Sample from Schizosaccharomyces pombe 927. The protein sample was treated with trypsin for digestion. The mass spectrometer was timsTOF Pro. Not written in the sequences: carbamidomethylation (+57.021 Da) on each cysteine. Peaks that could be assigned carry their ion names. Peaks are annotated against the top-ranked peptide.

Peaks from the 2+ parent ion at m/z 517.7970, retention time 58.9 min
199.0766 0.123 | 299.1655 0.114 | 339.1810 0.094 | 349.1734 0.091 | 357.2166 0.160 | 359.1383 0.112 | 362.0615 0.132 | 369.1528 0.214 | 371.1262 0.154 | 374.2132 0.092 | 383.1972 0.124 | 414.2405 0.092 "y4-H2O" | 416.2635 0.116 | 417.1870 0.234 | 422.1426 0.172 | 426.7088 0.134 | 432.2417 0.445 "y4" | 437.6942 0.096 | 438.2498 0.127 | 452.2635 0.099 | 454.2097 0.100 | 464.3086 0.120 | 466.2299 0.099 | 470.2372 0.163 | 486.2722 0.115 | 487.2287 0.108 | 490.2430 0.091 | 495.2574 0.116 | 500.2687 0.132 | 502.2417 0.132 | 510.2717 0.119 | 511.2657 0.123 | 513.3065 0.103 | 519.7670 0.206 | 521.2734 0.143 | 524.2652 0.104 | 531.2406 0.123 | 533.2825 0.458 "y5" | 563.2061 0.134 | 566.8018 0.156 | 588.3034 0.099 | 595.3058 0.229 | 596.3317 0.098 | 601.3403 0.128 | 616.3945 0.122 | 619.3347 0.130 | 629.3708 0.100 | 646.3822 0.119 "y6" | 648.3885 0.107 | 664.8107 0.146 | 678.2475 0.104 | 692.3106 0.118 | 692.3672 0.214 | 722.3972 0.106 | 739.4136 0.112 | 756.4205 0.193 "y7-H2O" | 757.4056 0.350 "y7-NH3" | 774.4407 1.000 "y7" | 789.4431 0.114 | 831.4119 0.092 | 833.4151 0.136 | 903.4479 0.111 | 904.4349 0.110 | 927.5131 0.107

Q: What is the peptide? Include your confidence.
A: LFQLTPTSK, probability 99%

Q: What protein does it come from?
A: Probable cation-transporting ATPase C1672.11c (SPCC1672.11c, O74431), residues 1244 to 1252.

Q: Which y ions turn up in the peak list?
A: y4, y5, y6 and y7.

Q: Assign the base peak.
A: m/z 774.4407 is y7: the last 7 residues (QLTPTSK), charge 1+.

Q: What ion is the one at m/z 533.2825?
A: That's y5 at m/z 533.2825, in other words the last 5 residues (TPTSK), charge 1+.